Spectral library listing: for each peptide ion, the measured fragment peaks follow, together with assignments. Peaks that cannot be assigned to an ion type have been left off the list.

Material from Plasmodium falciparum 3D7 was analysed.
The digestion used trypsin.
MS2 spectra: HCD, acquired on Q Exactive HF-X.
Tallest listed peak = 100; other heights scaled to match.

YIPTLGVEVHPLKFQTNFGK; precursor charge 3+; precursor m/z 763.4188
(171.113; 29) internal LG,
(181.098; 20) internal PT-18,
(199.108; 29) internal PT,
(204.136; 12) y2,
(249.160; 100) a2,
(277.155; 19) b2,
(294.182; 16) internal IPT-18,
(312.193; 7) internal IPT,
(351.203; 11) y3,
(369.214; 10) internal PTLG,
(465.245; 7) y4,
(468.283; 5) internal PTLGV,
(566.292; 8) y5,
(590.328; 7) y10^2,
(597.323; 12) internal PTLGVE,
(671.369; 17) y18^3,
(708.398; 5) y12^2,
(841.427; 14) y7,
(850.955; 24) y15^2,
(907.509; 28) y16^2,
(908.007; 36) y16^2 isotope,
(958.032; 23) y17^2,
(1006.554; 41) y18^2,
(1161.626; 5) y10-18,
(1162.629; 6) y10-17,
(1179.655; 47) y10,
(1316.687; 12) y11,
(1415.799; 4) y12
Estimated probability: 99%

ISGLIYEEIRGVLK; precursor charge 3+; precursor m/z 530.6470
(129.103; 39) y1-18,
(136.076; 32) imm Y,
(147.114; 46) y1,
(173.129; 61) a2,
(201.127; 37) b2,
(240.134; 29) b3-18,
(258.145; 88) b3,
(260.198; 29) y2,
(284.198; 15) internal GLI,
(343.235; 27) y6^2,
(371.230; 19) b4,
(416.287; 10) y4,
(553.818; 28) y9^2,
(572.380; 15) y5,
(610.359; 23) y10^2,
(685.470; 18) y6,
(695.411; 24) y12^2,
(738.925; 42) y13^2,
(796.503; 5) y7-18,
(814.512; 21) y7,
(943.559; 49) y8,
(1089.596; 7) y9-17,
(1106.624; 100) y9,
(1219.710; 20) y10
Estimated probability: 99%